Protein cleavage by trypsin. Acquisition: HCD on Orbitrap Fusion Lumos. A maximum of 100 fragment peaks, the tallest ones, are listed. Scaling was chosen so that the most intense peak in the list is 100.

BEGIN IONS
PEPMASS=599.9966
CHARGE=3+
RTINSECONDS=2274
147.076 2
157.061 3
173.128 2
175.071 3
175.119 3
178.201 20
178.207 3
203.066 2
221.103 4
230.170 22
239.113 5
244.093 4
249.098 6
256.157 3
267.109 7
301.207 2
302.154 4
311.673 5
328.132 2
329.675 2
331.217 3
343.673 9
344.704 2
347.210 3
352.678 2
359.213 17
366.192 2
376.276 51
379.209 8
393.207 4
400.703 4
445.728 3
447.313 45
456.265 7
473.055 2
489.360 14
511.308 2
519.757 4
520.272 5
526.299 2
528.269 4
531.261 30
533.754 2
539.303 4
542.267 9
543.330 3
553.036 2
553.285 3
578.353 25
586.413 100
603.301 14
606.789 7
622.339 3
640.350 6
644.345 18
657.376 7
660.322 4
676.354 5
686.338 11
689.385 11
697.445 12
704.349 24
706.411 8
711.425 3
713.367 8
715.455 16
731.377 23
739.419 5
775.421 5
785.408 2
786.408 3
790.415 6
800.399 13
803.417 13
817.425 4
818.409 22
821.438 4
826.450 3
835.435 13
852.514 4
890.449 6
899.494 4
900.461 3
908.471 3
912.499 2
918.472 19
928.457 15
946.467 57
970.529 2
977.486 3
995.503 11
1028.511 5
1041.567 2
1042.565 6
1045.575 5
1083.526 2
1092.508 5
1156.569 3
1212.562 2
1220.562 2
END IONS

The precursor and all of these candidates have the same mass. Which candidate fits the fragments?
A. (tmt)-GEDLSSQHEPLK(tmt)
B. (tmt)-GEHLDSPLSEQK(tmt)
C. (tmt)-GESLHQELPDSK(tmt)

Answer: A
The number of matched b and y ions is 14 for A, 2 for B and 2 for C.

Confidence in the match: secure
Interpreted peaks: int(SS-CO) = 147.076; int(SS-H2O) = 157.061; int(SS) = 175.071; tag ion = 230.170; int(HE-CO) = 239.113; int(HE-H2O) = 249.098; int(HE) = 267.109; y1 = 376.276; y2 = 489.360; b3 = 531.261; b8-NH3++ = 533.754; b8++ = 542.267; y3 = 586.413; b9++ = 606.789; b4 = 644.345; y4-H2O = 697.445; b5-H2O = 713.367; y4 = 715.455; b5 = 731.377; a6 = 790.415; b6-H2O = 800.399; b6 = 818.409; y5 = 852.514; p++ = 899.494; a7 = 918.472; b7-H2O = 928.457; b7 = 946.467; b8 = 1083.526; b9 = 1212.562
Likely also present: (tmt)-EPM(ox)TVSSDQMAK(tmt), charge 3, m/z 599.98; its peaks: y2 = 447.313; b2 = 456.265; y3 = 578.353; b3 = 603.301; b4 = 704.349; y4 = 706.411; b5 = 803.417; y5 = 821.438; b6 = 890.449; y6 = 908.471; b7 = 977.486; y7 = 995.503; b8 = 1092.508; b9 = 1220.562